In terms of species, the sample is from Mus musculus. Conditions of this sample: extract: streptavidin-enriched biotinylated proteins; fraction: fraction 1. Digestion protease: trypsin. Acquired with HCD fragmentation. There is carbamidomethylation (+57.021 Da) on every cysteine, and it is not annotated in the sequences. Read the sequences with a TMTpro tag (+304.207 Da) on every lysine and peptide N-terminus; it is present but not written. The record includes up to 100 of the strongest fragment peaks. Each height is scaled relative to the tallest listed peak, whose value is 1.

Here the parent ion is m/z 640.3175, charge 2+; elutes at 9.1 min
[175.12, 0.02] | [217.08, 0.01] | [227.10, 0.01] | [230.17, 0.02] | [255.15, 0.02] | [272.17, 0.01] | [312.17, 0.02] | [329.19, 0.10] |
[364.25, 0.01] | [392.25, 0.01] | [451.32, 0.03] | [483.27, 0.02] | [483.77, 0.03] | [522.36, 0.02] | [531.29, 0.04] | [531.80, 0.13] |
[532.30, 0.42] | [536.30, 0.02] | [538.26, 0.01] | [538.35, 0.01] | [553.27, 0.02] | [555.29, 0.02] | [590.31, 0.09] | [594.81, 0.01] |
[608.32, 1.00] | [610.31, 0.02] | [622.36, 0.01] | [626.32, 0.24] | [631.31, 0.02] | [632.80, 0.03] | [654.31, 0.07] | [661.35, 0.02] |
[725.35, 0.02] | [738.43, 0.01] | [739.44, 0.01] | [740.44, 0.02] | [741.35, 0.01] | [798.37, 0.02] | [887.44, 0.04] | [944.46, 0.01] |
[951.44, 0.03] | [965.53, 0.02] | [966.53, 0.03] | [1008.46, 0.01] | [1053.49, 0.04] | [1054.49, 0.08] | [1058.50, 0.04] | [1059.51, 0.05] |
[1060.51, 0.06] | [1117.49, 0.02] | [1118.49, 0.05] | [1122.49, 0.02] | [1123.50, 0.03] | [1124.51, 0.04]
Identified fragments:
mz,ion
175.12,y1
272.17,y2
329.19,y3
555.29,y5
626.32,y6
741.35,y7
392.25,b1
654.31,b3
725.35,b4
951.44,b6
1008.46,b7
255.15,y2-17
312.17,y3-17
538.26,y5-17
608.32,y6-18
590.31,b3-64
661.35,b4-64
887.44,b6-64
944.46,b7-64
364.25,a1
631.31,p-18^2+
227.10,int. PE
Candidate peptides: {"SM(ox)DAPEGPR": "secure"}
Modified residues: oxidation on M2
Precursor mass error: +0.4 ppm
Bonds covered: 7 of 8
Protein's organism: Mus musculus
Precursor neutral mass: 1278.620 Da
Order not fixed by the main ion series: P5-E6